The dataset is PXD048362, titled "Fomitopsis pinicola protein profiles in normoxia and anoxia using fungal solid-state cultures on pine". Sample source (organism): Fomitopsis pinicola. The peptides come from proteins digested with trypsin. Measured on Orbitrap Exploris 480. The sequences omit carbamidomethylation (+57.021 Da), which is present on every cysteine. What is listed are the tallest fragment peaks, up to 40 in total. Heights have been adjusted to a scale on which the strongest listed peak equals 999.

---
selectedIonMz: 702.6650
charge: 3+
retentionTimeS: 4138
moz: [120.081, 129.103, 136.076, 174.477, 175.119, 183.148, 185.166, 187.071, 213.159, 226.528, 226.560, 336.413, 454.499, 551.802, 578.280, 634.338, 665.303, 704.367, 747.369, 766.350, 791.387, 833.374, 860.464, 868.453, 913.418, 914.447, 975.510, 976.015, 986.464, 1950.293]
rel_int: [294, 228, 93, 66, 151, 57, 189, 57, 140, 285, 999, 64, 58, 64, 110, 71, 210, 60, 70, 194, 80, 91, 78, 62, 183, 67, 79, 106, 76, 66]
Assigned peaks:
120.081  imm(F)
136.076  imm(Y)
175.119  y1
185.166  a2
213.159  b2
665.303  y6
766.350  y7
791.387  b8
913.418  y8
Suggested sequence: VLADGTYATETAFTSMSNAR, probable
Elemental formula: C89H140N24O33S
Calculated mass: 2104.9735 Da
Precursor error: -0.2 ppm
Explained intensity: 35%
Protein: Coatomer subunit beta (DAEQUDRAFT_722544, A0A165T4B7)
Location: 523-542